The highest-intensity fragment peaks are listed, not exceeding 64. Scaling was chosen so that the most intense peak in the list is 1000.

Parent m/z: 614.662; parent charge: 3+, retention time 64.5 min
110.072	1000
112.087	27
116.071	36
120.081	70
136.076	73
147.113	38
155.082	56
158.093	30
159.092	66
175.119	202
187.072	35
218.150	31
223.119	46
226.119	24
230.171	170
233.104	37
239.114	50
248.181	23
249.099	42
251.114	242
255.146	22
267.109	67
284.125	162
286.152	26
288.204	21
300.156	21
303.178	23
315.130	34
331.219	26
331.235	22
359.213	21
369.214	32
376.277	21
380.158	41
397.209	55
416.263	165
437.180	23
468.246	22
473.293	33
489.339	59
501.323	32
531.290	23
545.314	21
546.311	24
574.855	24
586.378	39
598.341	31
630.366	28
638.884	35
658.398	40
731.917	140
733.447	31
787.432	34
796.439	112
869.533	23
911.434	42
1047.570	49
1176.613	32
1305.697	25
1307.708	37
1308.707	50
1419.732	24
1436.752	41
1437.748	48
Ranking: {"[+42.0106]-AHEGEQFIK[+229.1629]DIQR": 0.99}
Mods: acetylation on the N-terminus and a TMT 6/10/11-plex tag on K9
Calculated mass: 1840.9635 Da
Share of listed intensity explained: 68%
Bonds covered: 10 of 12
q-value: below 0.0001
Source protein: DNA replication licensing factor Mcm3 (Mcm3, Q9XYU1)
Protein's organism: Drosophila melanogaster
Observed mass: 1840.964 Da
Order not shown by the fragments: A1-H2, I8-K9
Peak labels:
  110.07 immonium H
  251.11 b2
  175.12 y1
  230.17 whole tag
  416.26 y3
  731.92 y10++
  796.44 y11++
  120.08 immonium F
  267.11 int(HE)
  239.11 int(HE-CO)
  223.12 a2
  249.10 int(HE-H2O)
  380.16 b3
  586.38 int(IK[+229.1629]D)
  233.10 b2-H2O
  187.07 int(EG)
  638.88 y8++
  787.43 y11-H2O++
  315.13 int(GEQ)
  473.29 int(K[+229.1629]D)
  501.32 y6++
  733.45 int(FIK[+229.1629]D)
  158.09 y1-NH3
  630.37 y8-NH3++
  112.09 immonium R-NH3
  286.15 y2-NH3
  574.86 y7++
  303.18 y2
  531.29 y4
  437.18 b4

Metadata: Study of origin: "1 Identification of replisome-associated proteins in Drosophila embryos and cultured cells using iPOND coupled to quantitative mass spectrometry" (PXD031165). This one is from Drosophila melanogaster. The digestion used trypsin. Fragmentation technique: HCD.